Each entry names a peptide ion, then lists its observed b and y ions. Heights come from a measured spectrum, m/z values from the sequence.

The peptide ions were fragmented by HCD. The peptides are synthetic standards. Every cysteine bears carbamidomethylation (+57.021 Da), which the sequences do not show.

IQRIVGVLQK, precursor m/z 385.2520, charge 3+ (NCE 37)
398.251|100(b(3))  766.493|63(b(7))  147.113|52(y(1))  242.150|40(b(2))  667.425|33(b(6))
275.171|27(y(2))  388.255|27(y(3))  544.345|21(y(5))  511.335|18(b(4))  199.629|18(b(3)²⁺)
256.171|13(b(4)²⁺)  520.832|6(y(9)²⁺)  487.324|3(y(4))  643.414|3(y(6))  456.803|2(y(8)²⁺)

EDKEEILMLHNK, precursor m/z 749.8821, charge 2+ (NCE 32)
398.215|100(y(3))  755.423|96(y(6))  261.156|86(y(2))  997.550|69(y(8))  1126.593|65(y(9))
642.339|65(y(5))  868.507|56(y(7))  511.299|50(y(4))  502.214|48(b(4))  147.113|38(y(1))
627.847|32(y(10)²⁺)  631.257|28(b(5))  744.341|19(b(6))  685.361|17(y(11)²⁺)  373.172|16(b(3))
676.829|12(b(11)²⁺)  1101.550|12(b(9))  1238.609|11(b(10))  988.466|11(b(8))  245.077|9(b(2))

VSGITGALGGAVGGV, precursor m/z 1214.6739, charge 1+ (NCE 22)
983.552|100(b(12))  884.484|62(b(11))  699.404|33(b(8))  1040.573|26(b(13))  629.362|23(y(8))
757.420|17(y(10))  1097.595|16(b(14))  858.468|15(y(11))  756.425|14(b(9))  813.446|14(b(10))
586.320|10(b(7))  1028.573|9(y(13))  516.278|8(y(7))  700.399|5(y(9))  971.552|2(y(12))
1115.605|2(y(14))  459.256|1(y(6))  458.261|1(b(5))  331.198|1(y(4))  515.282|1(b(6))
402.235|1(y(5))

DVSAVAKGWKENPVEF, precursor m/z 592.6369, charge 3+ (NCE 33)
166.086|100(y(1))  215.103|54(b(2))  373.172|13(b(4))  302.135|12(b(3))  643.330|12(b(12)²⁺)
781.404|10(y(14)²⁺)  295.129|10(y(2))  491.250|7(y(4))  472.240|7(b(5))  1105.531|5(y(9))
728.394|3(b(8))  543.277|3(b(6))  741.391|3(b(14)²⁺)  691.857|3(b(13)²⁺)  914.473|3(b(9))
617.317|2(y(10)²⁺)  586.309|2(b(11)²⁺)  702.370|2(y(12)²⁺)  862.430|2(y(7))  605.293|1(y(5))
652.835|1(y(11)²⁺)  805.912|1(b(15)²⁺)  737.888|1(y(13)²⁺)  1233.626|1(y(10))  671.372|1(b(7))
1048.510|1(y(8))

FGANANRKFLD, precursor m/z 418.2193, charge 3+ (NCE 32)
553.291|100(y(10)²⁺)  863.473|56(y(7))  430.230|56(b(8)²⁺)  792.436|46(y(6))  489.262|41(y(8)²⁺)
524.780|36(y(9)²⁺)  205.097|35(b(2))  247.129|33(y(2))  977.516|33(y(8))  859.453|29(b(8))
134.045|23(y(1))  432.240|19(y(7)²⁺)  678.393|11(y(5))  522.292|9(y(4))  396.722|9(y(6)²⁺)
276.134|6(b(3))  394.197|6(y(3))

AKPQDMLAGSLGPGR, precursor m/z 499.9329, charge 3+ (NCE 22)
386.215|100(y(4))  643.352|26(y(7))  499.299|26(y(5))  329.193|25(y(3))  649.830|15(y(13)²⁺)
714.389|11(y(8))  784.402|11(b(7))  999.493|10(b(10))  200.139|9(b(2))  671.318|9(b(6))
586.331|8(y(6))  250.153|8(y(5)²⁺)  855.439|7(b(8))  428.223|5(b(8)²⁺)  912.461|5(b(9))
293.669|4(y(6)²⁺)  322.180|4(y(7)²⁺)  392.705|4(b(7)²⁺)  165.100|4(y(3)²⁺)  357.698|3(y(8)²⁺)
540.278|2(b(5))  336.163|2(b(6)²⁺)  456.734|2(b(9)²⁺)  193.611|2(y(4)²⁺)  556.792|2(b(11)²⁺)
827.473|1(y(9))  175.119|1(y(1))  232.140|1(y(2))  425.251|1(b(4))  662.340|1(b(14)²⁺)
713.877|1(y(14)²⁺)  1169.598|1(b(12))  479.761|1(y(10)²⁺)  1112.577|1(b(11))  1073.541|1(y(11))
270.642|1(b(5)²⁺)